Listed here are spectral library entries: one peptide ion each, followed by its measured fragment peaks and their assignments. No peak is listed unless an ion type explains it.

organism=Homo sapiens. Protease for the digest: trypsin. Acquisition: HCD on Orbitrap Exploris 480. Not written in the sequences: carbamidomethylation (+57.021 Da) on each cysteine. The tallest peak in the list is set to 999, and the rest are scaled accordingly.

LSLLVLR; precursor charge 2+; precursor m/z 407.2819
86.097 999 imm. L/I
173.129 182 a2
175.120 79 y1
183.113 29 b2-H2O
199.181 99 int LL-CO
201.124 141 b2
227.176 48 int LL
271.177 33 y2-NH3
288.203 42 y2
296.197 60 b3-H2O
387.272 191 y3
500.357 277 y4
613.440 332 y5
682.464 28 y6-H2O
700.472 440 y6
Estimated confidence: 0.99

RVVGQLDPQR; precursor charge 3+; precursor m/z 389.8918
175.119 661 y1
200.619 322 y3²⁺
303.178 102 y2
355.247 110 b3
400.231 999 y3
412.269 125 b4
515.255 114 y4
540.326 437 b5
Estimated confidence: 0.99